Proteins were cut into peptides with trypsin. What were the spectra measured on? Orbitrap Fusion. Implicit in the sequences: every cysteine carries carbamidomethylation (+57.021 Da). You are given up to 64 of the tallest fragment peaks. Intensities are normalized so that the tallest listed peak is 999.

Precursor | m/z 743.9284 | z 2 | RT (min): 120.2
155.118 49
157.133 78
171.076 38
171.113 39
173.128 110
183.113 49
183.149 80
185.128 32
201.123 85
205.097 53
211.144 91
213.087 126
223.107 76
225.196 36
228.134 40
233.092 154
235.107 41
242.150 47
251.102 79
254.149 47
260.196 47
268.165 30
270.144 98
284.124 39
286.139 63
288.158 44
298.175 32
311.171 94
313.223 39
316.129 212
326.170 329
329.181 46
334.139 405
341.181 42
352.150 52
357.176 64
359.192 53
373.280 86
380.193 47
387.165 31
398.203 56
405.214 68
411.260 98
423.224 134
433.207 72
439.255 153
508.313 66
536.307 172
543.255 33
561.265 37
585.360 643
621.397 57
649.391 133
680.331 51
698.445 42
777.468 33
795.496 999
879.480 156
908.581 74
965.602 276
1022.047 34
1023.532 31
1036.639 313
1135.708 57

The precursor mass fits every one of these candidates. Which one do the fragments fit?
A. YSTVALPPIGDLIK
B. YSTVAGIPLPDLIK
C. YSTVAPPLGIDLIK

Candidate B: YSTVAGIPLPDLIK. Matched ions (b and y): 7 for A, 11 for B and 7 for C.

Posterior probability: 99%
Labelled peaks: [(171.113, "internal-VA"), (173.128, "internal-TV-CO"), (183.113, "internal-TV-H2O"), (183.149, "internal-IP-CO"), (201.123, "internal-TV"), (211.144, "internal-IP"), (213.087, "internal-PD"), (223.107, "a2"), (228.134, "internal-VAG"), (233.092, "b2-H2O"), (242.150, "internal-AGI"), (251.102, "b2"), (260.196, "y2"), (268.165, "internal-GIP"), (326.170, "internal-LPD"), (329.181, "internal-TVAG"), (334.139, "b3-H2O"), (352.150, "b3"), (359.192, "internal-STVA"), (373.280, "y3"), (423.224, "internal-PLPD"), (433.207, "b4-H2O"), (439.255, "internal-LPDL"), (536.307, "internal-PLPDL"), (561.265, "b6-H2O"), (585.360, "y5"), (649.391, "internal-PLPDLI"), (698.445, "y6"), (795.496, "y7"), (908.581, "y8"), (965.602, "y9"), (1036.639, "y10"), (1135.708, "y11")]